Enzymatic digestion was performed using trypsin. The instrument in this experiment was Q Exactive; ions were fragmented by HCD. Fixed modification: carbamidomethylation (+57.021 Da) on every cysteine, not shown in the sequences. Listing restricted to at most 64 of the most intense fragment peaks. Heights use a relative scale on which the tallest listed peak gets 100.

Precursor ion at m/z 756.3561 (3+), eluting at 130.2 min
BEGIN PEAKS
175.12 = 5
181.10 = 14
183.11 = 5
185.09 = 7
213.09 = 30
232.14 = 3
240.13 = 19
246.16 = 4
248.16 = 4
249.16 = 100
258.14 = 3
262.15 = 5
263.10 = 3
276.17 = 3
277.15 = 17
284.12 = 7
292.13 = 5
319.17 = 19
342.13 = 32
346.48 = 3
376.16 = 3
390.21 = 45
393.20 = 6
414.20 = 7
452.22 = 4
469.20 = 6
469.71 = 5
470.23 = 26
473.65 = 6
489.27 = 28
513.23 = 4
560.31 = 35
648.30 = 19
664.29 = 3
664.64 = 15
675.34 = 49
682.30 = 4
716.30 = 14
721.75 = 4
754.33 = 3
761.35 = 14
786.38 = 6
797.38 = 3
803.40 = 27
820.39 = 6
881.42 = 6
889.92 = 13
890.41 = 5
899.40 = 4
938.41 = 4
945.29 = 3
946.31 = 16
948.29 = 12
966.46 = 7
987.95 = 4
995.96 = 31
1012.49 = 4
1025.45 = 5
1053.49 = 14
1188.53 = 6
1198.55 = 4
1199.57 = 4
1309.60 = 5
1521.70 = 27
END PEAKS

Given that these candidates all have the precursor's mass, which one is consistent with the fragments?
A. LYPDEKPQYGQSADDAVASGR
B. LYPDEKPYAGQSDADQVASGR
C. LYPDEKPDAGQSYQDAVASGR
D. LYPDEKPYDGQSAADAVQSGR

Pick C, LYPDEKPDAGQSYQDAVASGR.

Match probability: 99%
Peak identities: 175.12 is y1, 185.09 is int PD-28, 213.09 is int PD, 232.14 is y2, 240.13 is int EK-18, 249.16 is a2, 258.14 is int EK, 277.15 is b2, 284.12 is int PDA, 292.13 is int YQ, 319.17 is y3, 342.13 is int PDE, 390.21 is y4, 393.20 is y8-18^2+, 414.20 is int QDAV, 469.20 is int PDAGQ, 470.23 is int PDEK, 489.27 is y5, 560.31 is y6, 675.34 is y7, 761.35 is y15^2+, 786.38 is y8-17, 803.40 is y8, 889.92 is y17^2+, 966.46 is y9, 995.96 is y19^2+, 1053.49 is y10, 1309.60 is y13, 1521.70 is y15